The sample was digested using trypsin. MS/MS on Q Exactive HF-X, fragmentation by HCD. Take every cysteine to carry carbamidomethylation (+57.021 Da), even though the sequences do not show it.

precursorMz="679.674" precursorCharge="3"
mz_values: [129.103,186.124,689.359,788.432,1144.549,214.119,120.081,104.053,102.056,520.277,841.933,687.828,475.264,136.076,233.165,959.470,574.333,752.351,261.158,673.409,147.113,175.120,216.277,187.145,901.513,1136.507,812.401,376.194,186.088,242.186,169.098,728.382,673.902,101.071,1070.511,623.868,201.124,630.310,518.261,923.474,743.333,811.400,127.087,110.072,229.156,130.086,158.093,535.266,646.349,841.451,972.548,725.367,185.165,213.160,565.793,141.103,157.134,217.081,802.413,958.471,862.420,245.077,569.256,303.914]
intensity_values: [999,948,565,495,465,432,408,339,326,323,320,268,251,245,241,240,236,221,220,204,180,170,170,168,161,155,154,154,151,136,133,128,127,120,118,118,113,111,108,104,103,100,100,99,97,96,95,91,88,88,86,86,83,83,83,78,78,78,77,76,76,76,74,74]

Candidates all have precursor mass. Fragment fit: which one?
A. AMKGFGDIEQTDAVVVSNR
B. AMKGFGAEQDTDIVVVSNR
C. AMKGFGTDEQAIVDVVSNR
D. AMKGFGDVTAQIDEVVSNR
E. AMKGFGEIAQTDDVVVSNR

It is C, AMKGFGTDEQAIVDVVSNR.

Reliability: 99%
Identified fragments: 101.07 is immonium Q; 102.06 is immonium E; 104.05 is immonium M; 120.08 is immonium F; 158.09 is y1-NH3; 175.12 is y1; 376.19 is y3; 475.26 is y4; 535.27 is b5; 574.33 is y5; 689.36 is y6; 788.43 is y7; 901.51 is y8; 972.55 is y9; 1136.51 is b11